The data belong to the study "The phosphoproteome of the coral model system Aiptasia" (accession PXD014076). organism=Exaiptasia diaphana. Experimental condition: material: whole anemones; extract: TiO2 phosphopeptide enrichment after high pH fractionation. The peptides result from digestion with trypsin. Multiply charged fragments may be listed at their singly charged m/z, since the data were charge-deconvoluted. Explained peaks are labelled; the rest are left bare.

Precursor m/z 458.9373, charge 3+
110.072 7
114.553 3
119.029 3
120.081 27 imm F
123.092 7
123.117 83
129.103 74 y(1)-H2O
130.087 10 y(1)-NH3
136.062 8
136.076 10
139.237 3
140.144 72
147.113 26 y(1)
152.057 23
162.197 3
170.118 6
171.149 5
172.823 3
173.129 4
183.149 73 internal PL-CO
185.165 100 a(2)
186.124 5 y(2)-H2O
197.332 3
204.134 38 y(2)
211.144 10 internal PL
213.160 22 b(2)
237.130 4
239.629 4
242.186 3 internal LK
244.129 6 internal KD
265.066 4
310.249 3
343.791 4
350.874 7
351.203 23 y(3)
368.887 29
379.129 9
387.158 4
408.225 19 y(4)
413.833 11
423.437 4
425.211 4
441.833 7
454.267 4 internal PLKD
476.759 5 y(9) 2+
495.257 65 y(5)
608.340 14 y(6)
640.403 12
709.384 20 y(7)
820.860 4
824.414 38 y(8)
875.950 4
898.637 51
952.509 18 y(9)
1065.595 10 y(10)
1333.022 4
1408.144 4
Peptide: LVPLKDTISGFGK
Probability correct: 0.99
Mods: none | Molecular formula: C64H107N15O18 | Calculated monoisotopic mass: 1373.7919 Da | Precursor error: -1.3 ppm | Bonds covered: 11 of 12 | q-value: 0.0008 | Observed mass: 1373.790 Da